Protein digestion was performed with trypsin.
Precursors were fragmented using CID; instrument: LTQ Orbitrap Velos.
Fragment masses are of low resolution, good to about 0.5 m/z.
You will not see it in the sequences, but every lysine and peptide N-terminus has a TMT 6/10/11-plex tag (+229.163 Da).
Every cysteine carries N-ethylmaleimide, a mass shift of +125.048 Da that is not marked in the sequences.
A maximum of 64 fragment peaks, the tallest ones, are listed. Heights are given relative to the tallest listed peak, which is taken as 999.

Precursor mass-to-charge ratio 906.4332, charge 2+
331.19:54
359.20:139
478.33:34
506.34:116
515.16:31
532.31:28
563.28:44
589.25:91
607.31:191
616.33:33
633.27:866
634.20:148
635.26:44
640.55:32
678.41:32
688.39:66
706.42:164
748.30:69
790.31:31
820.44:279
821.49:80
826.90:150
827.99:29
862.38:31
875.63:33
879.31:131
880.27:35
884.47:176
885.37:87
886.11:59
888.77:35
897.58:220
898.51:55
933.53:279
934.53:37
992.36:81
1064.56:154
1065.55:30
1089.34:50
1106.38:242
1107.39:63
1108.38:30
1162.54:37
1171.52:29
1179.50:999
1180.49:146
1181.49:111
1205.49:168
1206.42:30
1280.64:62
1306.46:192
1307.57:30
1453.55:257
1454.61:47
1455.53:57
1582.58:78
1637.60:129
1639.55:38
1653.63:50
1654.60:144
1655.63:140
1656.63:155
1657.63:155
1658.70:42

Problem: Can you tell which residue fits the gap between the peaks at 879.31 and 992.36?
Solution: With a residue mass of 113.08, leucine or isoleucine (L/I) matches the gap of 113.05.

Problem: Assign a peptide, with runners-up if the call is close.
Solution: EFTVNIMDTCER [0.99]

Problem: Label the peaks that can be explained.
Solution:
532.31  y3
633.27  y4
748.30  y5
879.31  y6
992.36  y7
1106.38  y8
1205.49  y9
1306.46  y10
1453.55  y11
359.20  b1
506.34  b2
607.31  b3
706.42  b4
820.44  b5
933.53  b6
1064.56  b7
1179.50  b8
1280.64  b9
1637.60  b11
515.16  y3-NH3
616.33  y4-NH3
862.38  y6-NH3
1089.34  y8-NH3
589.25  b3-H2O
688.39  b4-H2O
1162.54  b8-NH3
331.19  a1
478.33  a2
678.41  a4
897.58  parent-H2O^2
634.20  y4 M+1
821.49  b5 M+1
880.27  y6 M+1
934.53  b6 M+1
1065.55  b7 M+1
1107.39  y8 M+1
1180.49  b8 M+1
1206.42  y9 M+1
1307.57  y10 M+1
1454.61  y11 M+1

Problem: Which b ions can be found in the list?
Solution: b1, b2, b3, b4, b5, b6, b7, b8, b9 and b11.

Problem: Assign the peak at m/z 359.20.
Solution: The peak at m/z 359.20 is assigned to b1, which represents the first residue (E), charge 1+.

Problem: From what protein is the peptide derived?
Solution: DnaJ homolog subfamily A member 3, mitochondrial (Dnaja3, Q99M87), residues 227 to 238.

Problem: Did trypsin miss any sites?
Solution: None.